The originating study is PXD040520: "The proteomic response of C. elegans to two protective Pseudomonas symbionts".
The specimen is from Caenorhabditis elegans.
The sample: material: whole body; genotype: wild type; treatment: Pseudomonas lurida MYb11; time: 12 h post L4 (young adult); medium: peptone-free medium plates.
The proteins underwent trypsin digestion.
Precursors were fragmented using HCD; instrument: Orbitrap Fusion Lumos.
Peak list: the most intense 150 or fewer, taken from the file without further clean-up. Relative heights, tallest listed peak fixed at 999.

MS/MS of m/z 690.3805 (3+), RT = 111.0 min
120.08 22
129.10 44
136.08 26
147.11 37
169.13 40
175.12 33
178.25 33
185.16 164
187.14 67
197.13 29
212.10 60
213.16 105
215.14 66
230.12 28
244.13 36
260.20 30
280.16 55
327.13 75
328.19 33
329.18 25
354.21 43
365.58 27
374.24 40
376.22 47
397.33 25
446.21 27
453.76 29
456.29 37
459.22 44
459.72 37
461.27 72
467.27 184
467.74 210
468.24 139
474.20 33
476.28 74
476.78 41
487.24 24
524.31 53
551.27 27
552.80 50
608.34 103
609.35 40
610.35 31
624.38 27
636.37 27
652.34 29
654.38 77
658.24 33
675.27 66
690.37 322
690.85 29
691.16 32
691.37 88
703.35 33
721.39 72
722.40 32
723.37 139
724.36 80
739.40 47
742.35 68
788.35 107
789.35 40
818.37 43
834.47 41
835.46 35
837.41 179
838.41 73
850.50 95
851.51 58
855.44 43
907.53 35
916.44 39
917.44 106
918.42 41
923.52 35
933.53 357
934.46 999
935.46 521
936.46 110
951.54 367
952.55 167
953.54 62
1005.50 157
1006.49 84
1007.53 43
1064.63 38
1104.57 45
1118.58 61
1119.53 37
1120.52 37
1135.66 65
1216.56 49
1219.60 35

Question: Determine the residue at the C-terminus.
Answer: K (lysine).

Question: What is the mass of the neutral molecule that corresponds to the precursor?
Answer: First m/z − 1.00728, then × 3: 2068.120 Da.

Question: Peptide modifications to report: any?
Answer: Negative.

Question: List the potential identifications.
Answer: LVDKPTPVTLAPNDFSNIK
ID confidence: very strong, 99%

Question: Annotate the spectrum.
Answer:
ion	m/z
y1	147.11
y2	260.20
y3	374.24
y4	461.27
y5	608.34
y6	723.37
y7	837.41
y8	934.46
y8^2+	467.74
y9	1005.50
y10	1118.58
b2	213.16
b3	328.19
b4	456.29
b6	654.38
b7^2+	376.22
b8	850.50
b9	951.54
b9^2+	476.28
b10	1064.63
b11	1135.66
y1-H2O	129.10
y8-H2O	916.44
y8-NH3	917.44
y8-NH3^2+	459.22
b6-H2O	636.37
b9-H2O	933.53
b9-H2O^2+	467.27
b10-NH3^2+	524.31
a2	185.16
internal PV-CO	169.13
internal TL-CO	187.14
internal PV	197.13
internal PN	212.10
internal TL	215.14
internal DK	244.13
internal PND	327.13
internal PNDF	474.20
immonium F	120.08
y8-NH3^2+ 13C	459.72
y8^2+ 13C	468.24
b9^2+ 13C	476.78
y5 13C	609.35
y5 13C2	610.35
y7 13C	838.41
b8 13C	851.51
y8 13C	935.46
y8 13C2	936.46
b9 13C	952.55
b9 13C2	953.54

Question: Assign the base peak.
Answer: The m/z 934.46 peak is y8, meaning the last 8 residues (PNDFSNIK), charge 1+.

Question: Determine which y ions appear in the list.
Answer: y1, y2, y3, y4, y5, y6, y7, y8, y9 and y10.

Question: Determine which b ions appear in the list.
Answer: b2, b3, b4, b6, b7, b8, b9, b10 and b11.

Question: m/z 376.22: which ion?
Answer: m/z 376.22 is b7^2+: the first 7 residues (LVDKPTP), charge 2+.